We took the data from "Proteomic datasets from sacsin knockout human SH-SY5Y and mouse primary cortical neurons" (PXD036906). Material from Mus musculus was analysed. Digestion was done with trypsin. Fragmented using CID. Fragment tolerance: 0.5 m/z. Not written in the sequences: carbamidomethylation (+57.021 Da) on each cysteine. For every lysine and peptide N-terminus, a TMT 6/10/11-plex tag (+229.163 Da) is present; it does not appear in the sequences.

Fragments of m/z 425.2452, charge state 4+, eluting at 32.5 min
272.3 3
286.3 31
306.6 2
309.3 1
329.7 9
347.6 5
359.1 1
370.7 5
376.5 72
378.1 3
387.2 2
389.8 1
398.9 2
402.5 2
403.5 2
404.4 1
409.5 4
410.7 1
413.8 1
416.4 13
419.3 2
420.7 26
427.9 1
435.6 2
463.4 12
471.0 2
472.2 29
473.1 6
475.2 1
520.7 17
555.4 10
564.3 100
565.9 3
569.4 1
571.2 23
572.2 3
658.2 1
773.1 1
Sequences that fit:
#1 ELVSDANQHVK: 99%
Chemical formula: C68[13C]8H126N18[15N]2O23
Calculated mass: 1696.9514 Da
Error: +0.2 ppm
Intensity explained: 87%
Precursor neutral mass: 1696.952 Da
Explained peaks:
ion	m/z
y6(2+)	463.4
y7(2+)	520.7
y7(3+)	347.6
y8(2+)	564.3
y8(3+)	376.5
y9(3+)	409.5
b2	472.2
b3	571.2
b3(2+)	286.3
b4(2+)	329.7
b5(2+)	387.2
y8-H2O(2+)	555.4
b5-H2O(2+)	378.1
precursor-H2O(4+)	420.7
b2+i	473.1
b3+i	572.2